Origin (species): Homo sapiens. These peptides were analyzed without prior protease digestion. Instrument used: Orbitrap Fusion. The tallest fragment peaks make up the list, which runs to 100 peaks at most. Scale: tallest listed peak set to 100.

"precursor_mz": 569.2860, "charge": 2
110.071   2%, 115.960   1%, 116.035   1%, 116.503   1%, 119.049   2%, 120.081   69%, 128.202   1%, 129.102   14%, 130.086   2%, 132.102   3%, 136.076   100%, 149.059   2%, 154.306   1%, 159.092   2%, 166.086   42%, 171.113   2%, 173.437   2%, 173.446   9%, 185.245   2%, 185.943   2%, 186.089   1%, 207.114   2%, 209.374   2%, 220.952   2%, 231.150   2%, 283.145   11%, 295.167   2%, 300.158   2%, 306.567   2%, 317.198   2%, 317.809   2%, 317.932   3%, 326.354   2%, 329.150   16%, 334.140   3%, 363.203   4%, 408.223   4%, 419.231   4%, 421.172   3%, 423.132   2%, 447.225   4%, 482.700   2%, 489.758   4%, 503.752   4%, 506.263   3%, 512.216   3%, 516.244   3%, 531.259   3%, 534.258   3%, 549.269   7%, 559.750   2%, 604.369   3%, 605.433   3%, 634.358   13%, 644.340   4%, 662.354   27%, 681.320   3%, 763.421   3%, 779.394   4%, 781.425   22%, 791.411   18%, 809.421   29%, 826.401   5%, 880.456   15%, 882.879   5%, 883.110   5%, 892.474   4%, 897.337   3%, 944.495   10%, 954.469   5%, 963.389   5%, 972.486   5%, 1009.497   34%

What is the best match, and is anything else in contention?
1. KSFEGLFYF (confidence 99%)

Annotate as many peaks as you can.
ion	m/z
y1	166.086
y2	329.150
b3	363.203
b5	549.269
b6	662.354
b7	809.421
b8	972.486
b5-H2O	531.259
b6-H2O	644.340
b7-H2O	791.411
b8-H2O	954.469
a6	634.358
a7	781.425
a8	944.495
internal-GL	171.113
internal-EGL	300.158
internal-FEG	334.140
internal-SFEG	421.172
internal-FEGL	447.225
imm F	120.081
imm Y	136.076

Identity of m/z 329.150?
Assignment for m/z 329.150: y2, i.e. the last 2 residues (YF), charge 1+.

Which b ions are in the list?
b3, b5, b6, b7 and b8.